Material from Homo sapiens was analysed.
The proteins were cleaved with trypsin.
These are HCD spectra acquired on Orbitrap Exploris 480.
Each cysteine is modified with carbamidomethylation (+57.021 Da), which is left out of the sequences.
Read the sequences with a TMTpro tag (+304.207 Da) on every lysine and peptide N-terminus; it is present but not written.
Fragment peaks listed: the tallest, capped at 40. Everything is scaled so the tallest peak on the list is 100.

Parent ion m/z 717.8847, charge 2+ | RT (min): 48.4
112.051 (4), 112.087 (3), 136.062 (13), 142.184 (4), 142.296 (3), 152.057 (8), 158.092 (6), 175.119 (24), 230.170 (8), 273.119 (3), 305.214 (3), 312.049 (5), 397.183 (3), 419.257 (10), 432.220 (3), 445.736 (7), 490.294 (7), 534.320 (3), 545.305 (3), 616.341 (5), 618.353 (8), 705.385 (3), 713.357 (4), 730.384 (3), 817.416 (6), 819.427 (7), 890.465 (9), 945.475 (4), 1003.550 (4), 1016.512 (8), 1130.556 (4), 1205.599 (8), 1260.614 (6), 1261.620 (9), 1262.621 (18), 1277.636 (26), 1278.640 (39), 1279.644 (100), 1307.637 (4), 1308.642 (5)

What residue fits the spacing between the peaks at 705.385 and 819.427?
Gap: 114.042 | Match: asparagine (N) | Residue mass: 114.043

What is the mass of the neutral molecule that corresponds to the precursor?
1433.755 Da, where the mass equals 2 times (m/z − 1.00728).

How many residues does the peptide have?
Peptide length = 10 residues.

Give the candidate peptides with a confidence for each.
NAQSNALQER
Probability: 99%

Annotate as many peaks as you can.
{"175.119": "y1", "432.220": "y3", "545.305": "y4", "616.341": "y5", "730.384": "y6", "817.416": "y7", "945.475": "y8", "1016.512": "y9", "419.257": "b1", "490.294": "b2", "618.353": "b3", "705.385": "b4", "819.427": "b5", "890.465": "b6", "1003.550": "b7", "158.092": "y1-NH3", "713.357": "y6-NH3", "273.119": "internal-SNA", "112.087": "imm R-NH3", "305.214": "intact tag"}

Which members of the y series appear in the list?
y1, y3, y4, y5, y6, y7, y8 and y9.